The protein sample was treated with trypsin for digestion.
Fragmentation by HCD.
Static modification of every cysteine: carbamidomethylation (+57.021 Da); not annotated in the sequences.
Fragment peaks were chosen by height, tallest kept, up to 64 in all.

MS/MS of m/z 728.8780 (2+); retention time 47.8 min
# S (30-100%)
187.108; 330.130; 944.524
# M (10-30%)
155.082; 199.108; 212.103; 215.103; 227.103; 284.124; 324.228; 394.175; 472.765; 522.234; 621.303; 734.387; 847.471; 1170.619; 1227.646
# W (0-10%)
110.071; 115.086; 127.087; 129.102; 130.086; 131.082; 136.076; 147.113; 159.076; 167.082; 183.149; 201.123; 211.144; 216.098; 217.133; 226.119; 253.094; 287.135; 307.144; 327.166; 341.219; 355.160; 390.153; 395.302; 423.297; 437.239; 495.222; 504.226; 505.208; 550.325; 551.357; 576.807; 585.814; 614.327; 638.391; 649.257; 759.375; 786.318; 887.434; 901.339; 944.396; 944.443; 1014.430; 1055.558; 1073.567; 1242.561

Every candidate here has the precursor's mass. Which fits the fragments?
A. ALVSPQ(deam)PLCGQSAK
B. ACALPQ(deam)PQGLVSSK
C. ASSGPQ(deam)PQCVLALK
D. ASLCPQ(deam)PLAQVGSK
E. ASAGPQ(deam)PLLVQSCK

E, which is ASAGPQ(deam)PLLVQSCK. b and y ions matched: 1 for A, 3 for B, 2 for C, 2 for D and 16 for E.

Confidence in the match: 0.99
Explained peaks:
int GP-CO 127.09
y1-H2O 129.10
y1-NH3 130.09
a2 131.08
y1 147.11
int GP 155.08
b2 159.08
int PL-CO 183.15
int PQ(deam)-CO 199.11
int PL 211.14
b3-H2O 212.10
int QS 216.10
int AGP 226.12
int PQ(deam) 227.10
int GPQ(deam) 284.12
b4 287.14
y2 307.14
int PLL 324.23
int LVQ 341.22
int AGPQ(deam) 355.16
y3 394.18
int PLLV 423.30
int PQ(deam)PL 437.24
y8^2 472.77
b6-H2O 495.22
y4-H2O 504.23
y4-NH3 505.21
y4 522.23
int PQ(deam)PLL 550.33
int PLLVQ 551.36
y10-H2O^2 576.81
y10^2 585.81
y11^2 614.33
y5 621.30
int PLLVQS 638.39
y6 734.39
y7 847.47
y8 944.52
y9-H2O 1055.56
y9 1073.57
y10 1170.62
y11 1227.65